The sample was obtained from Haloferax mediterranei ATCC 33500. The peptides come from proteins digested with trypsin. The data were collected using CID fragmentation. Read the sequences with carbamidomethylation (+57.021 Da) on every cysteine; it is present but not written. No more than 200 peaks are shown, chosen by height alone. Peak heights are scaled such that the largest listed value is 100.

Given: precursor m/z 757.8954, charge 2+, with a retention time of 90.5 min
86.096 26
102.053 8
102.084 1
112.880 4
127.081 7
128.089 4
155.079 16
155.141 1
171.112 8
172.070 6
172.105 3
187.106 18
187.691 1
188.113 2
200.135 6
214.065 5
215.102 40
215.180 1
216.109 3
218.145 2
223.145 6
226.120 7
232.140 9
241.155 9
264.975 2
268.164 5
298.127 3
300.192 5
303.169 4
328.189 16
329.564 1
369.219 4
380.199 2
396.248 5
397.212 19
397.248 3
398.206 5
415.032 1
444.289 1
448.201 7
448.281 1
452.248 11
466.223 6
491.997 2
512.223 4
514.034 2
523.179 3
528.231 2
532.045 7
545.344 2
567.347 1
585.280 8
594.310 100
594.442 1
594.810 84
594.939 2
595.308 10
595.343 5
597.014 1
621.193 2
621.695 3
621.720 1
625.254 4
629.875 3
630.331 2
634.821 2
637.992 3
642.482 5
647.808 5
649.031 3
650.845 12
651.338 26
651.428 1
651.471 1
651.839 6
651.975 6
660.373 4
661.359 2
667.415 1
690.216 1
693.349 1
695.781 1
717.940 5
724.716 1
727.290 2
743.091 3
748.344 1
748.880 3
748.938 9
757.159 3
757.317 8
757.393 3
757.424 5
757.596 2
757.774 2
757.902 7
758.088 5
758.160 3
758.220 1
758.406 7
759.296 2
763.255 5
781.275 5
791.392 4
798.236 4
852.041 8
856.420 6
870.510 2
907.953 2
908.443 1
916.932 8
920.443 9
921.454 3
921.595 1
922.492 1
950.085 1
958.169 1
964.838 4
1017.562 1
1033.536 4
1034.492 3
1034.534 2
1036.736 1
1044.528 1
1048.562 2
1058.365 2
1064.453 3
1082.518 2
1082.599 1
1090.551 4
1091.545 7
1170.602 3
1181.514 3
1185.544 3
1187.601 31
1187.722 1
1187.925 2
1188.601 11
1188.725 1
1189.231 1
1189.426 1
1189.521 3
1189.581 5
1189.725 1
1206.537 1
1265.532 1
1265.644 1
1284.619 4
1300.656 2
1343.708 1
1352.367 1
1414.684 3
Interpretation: DVLPGLEMDTVLGR
Reliability: confident
Other candidates: none
Calculated monoisotopic mass: 1513.7810 Da | Error: -3.2 ppm | Share of listed intensity explained: 49% | Bond coverage: 10 of 13 | Residues whose order the peaks leave open: D1-V2, V11-L12, G13-R14
Peak identities: y2 at 232.140, y4 at 444.289, y5 at 545.344, y6 at 660.373, y7 at 791.392, y8 at 920.443, y9 at 1033.536, y10 at 1090.551, y11 at 1187.601, y11++ at 594.310, y12++ at 650.845, b2 at 215.102, b3 at 328.189, b6 at 595.343, y11-NH3 at 1170.602, b12-H2O at 1265.644, a2 at 187.106, a3 at 300.192, a6 at 567.347, p-H2O++ at 748.880, int GL at 171.112, int LPG at 268.164, Imm-L/I at 86.096, y11++ iso1 at 594.810, y11++ iso2 at 595.308, y8 iso1 at 921.454, y9 iso1 at 1034.534, y11 iso1 at 1188.601